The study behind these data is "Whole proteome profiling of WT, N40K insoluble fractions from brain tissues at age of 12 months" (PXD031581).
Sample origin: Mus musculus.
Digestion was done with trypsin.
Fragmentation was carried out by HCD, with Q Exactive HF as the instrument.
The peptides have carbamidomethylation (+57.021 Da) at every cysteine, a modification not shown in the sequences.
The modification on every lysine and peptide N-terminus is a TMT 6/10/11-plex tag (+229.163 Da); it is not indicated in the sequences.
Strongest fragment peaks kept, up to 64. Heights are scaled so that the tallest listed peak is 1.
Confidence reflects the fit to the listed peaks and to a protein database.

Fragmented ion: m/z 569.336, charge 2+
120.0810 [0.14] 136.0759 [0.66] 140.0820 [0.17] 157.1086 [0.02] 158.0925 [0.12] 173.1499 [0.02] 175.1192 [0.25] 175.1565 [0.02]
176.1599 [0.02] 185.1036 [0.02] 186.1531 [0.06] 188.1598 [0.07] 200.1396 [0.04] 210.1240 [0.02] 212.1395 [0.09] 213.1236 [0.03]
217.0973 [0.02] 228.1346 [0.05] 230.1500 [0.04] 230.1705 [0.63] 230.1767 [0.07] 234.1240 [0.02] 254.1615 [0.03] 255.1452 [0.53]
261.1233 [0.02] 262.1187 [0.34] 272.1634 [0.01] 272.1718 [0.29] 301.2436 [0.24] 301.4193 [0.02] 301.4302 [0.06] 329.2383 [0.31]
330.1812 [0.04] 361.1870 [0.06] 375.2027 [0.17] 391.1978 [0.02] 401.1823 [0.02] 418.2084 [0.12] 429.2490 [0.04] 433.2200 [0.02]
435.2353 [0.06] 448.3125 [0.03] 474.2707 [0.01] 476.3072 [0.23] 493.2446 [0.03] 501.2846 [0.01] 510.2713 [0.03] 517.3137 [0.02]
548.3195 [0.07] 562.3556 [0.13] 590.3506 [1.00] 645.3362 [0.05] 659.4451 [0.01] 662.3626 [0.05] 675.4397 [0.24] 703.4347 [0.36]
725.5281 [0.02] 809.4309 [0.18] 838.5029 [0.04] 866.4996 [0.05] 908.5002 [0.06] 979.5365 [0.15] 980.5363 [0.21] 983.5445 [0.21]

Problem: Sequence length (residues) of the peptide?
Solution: Residues: 7.

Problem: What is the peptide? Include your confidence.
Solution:
1) VFNLYPR | 99%

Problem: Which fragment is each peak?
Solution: 120.0810 (imm(F)), 136.0759 (imm(Y)), 157.1086 (y1-H2O), 158.0925 (y1-NH3), 175.1192 (y1), 200.1396 (internal NL-CO), 228.1346 (internal NL), 230.1705 (intact tag), 234.1240 (internal FN-CO), 254.1615 (y2-H2O), 255.1452 (y2-NH3), 261.1233 (internal YP), 262.1187 (internal FN), 272.1718 (y2), 301.2436 (a1), 329.2383 (b1), 375.2027 (internal FNL), 391.1978 (internal NLY), 418.2084 (y3-NH3), 435.2353 (y3), 448.3125 (a2), 476.3072 (b2), 548.3195 (y4), 562.3556 (a3), 590.3506 (b3), 645.3362 (y5-NH3), 662.3626 (y5), 675.4397 (a4), 703.4347 (b4), 809.4309 (y6), 838.5029 (a5), 866.4996 (b5)